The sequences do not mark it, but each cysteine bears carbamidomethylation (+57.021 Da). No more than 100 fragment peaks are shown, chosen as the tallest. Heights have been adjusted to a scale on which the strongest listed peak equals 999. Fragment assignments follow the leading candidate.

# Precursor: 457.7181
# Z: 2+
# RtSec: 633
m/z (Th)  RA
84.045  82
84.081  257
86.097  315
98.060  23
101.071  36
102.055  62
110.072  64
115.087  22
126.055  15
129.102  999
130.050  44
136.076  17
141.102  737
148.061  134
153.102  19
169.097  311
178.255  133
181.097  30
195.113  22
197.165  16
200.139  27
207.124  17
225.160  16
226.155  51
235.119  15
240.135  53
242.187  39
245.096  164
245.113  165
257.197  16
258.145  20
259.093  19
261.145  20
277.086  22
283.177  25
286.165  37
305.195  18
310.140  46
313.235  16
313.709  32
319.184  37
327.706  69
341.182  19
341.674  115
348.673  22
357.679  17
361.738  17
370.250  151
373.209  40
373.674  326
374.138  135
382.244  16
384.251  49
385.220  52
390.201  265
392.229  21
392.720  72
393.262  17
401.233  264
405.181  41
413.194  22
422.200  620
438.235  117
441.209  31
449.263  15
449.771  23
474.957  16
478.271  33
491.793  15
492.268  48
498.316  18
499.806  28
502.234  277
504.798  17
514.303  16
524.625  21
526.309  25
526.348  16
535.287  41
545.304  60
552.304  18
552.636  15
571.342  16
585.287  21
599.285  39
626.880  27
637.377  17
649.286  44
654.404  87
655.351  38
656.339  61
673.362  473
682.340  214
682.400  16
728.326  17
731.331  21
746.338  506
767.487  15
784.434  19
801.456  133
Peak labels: 148.061 (y1 +E), 245.113 (y2 +P), 373.209 (y3 +K), 649.286 (y5 +M(+15.99)E), 746.338 (y6 +P), 373.674 (y6++), 422.200 (y7++ +P), 169.097 (b2 +AP), 130.050 (y1-H2O), 585.287 (y5-CH4SO), 682.340 (y6-CH4SO), 728.326 (y6-H2O), 341.674 (y6-CH4SO++), 390.201 (y7-CH4SO++), 413.194 (y7-H2O++), 141.102 (a2), 374.138 (internal-PM(+15.99)E), 405.181 (internal-M(+15.99)EK), 502.234 (internal-PM(+15.99)EK), 599.285 (internal-PPM(+15.99)EK), 84.045 (Imm-E-H2O), 84.081 (Imm-K-NH3), 102.055 (Imm-E)
Peptide call: APPM(+15.99)EKPE
P(correct): 99%
Molecular formula: C39H63N9O14S
Precursor mass error: +0.1 ppm
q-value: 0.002
From protein: Small ribosomal subunit protein uS19 (RPS15, P62841)
Residues: 67-74
Protein's organism: Homo sapiens
Observed mass: 913.422 Da
Residues whose order the peaks leave open: M4-E5

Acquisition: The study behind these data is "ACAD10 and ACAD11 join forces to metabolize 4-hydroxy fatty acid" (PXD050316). The sample was prepared from Homo sapiens. Recorded for this sample: material: cell lysate affinity pull-down; extract: anti-HA pull-down. Proteolytic enzyme: Glu-C. Instrument and fragmentation method: Orbitrap Fusion Lumos, HCD.